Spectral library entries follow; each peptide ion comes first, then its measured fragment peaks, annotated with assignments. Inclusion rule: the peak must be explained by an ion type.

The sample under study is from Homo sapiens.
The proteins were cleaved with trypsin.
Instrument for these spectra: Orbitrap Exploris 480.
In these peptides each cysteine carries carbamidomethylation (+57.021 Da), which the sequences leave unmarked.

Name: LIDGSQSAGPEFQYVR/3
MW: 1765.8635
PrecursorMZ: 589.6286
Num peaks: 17
120.081 40 imm F
127.086 64 internal GP-CO
155.081 37 internal GP
175.119 50 y1
199.108 26 internal PE-CO
199.180 92 a2
227.101 33 internal PE
227.177 27 b2
274.188 18 y2
437.250 38 y3
469.741 44 y7^2
565.313 37 y4
712.379 100 y5
841.418 50 y6
938.475 53 y7
995.494 85 y8
1066.530 28 y9
Probability correct: 0.99

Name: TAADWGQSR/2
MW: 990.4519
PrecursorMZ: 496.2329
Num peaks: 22
143.081 5 internal AA
145.097 100 a2
155.082 4 b2-H2O
159.076 4 internal AD-CO
159.092 11 imm W
173.092 75 b2
175.119 12 y1
187.070 5 internal AD
216.098 7 internal QS
226.119 6 b3-H2O
244.130 10 b3
258.109 3 internal AAD
262.152 4 y2
308.646 7 y5-NH3^2
317.160 4 y5^2
359.158 6 b4
390.209 4 y3
447.232 40 y4
633.311 67 y5
748.338 43 y6
819.375 75 y7
890.412 9 y8
Probability correct: 0.99

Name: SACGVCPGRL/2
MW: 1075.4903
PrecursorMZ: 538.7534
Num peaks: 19
127.087 4 internal PG-CO
131.081 41 a2
133.043 85 imm C(cam)
155.081 5 internal PG
159.076 27 b2
218.059 20 internal CG
301.658 6 y5^2
317.128 28 internal CGV
319.107 12 b3
358.118 4 b4-H2O
376.126 9 b4
425.253 8 y4-NH3
442.277 73 y4
459.718 15 y8^2
585.282 7 y5-NH3
602.308 100 y5
701.376 27 y6
758.399 95 y7
918.431 40 y8
Probability correct: 0.99